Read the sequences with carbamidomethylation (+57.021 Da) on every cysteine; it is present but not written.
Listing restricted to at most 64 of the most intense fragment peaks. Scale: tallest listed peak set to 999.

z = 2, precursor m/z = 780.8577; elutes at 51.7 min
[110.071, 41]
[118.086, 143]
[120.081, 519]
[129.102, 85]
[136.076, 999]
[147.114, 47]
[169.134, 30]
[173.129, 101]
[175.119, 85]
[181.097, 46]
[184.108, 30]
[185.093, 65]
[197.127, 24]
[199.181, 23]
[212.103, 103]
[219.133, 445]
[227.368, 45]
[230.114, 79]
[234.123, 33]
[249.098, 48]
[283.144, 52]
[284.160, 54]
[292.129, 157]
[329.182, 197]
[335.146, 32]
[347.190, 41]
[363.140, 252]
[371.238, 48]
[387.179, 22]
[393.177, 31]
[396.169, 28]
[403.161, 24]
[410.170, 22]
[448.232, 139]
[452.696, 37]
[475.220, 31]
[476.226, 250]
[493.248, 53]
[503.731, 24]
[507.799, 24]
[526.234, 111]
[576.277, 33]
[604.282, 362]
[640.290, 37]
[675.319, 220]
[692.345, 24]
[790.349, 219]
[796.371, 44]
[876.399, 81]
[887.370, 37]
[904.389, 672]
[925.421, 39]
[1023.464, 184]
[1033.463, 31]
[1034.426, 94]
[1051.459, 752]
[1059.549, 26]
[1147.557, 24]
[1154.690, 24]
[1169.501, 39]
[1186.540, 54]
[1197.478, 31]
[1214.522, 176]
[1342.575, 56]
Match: [Gln->pyro-Glu]-QNHLQADNFYQTV
Reliability: confident
Competing matches: none in contention
Precursor mass error: +0.2 ppm | Bond coverage: 10 of 12 | Species: Homo sapiens | Measured neutral mass: 1559.701 Da | Residues the ladder does not order: Q1-H3
Peak assignments: 118.086 -> y1 | 219.133 -> y2 | 347.190 -> y3 | 363.140 -> b3 | 476.226 -> b4 | 604.282 -> b5 | 675.319 -> b6 | 790.349 -> b7 | 904.389 -> b8 | 452.696 -> b8++ | 1051.459 -> b9 | 526.234 -> b9++ | 1214.522 -> b10 | 1342.575 -> b11 | 329.182 -> y3-H2O | 640.290 -> y5-NH3 | 887.370 -> b8-NH3 | 1034.426 -> b9-NH3 | 1197.478 -> b10-NH3 | 335.146 -> a3 | 448.232 -> a4 | 876.399 -> a8 | 1023.464 -> a9 | 212.103 -> QT-H2O internal | 230.114 -> QT internal | 292.129 -> YQ internal | 393.177 -> YQT internal | 493.248 -> NHLQ internal | 110.071 -> imm H | 120.081 -> imm F | 136.076 -> imm Y

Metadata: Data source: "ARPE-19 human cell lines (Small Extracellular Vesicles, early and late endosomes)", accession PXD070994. The sample is from Homo sapiens. Recorded for this sample: strain: ARPE-19; material: small extracellular vesicles. enzyme=trypsin. MS instrument: Q Exactive HF.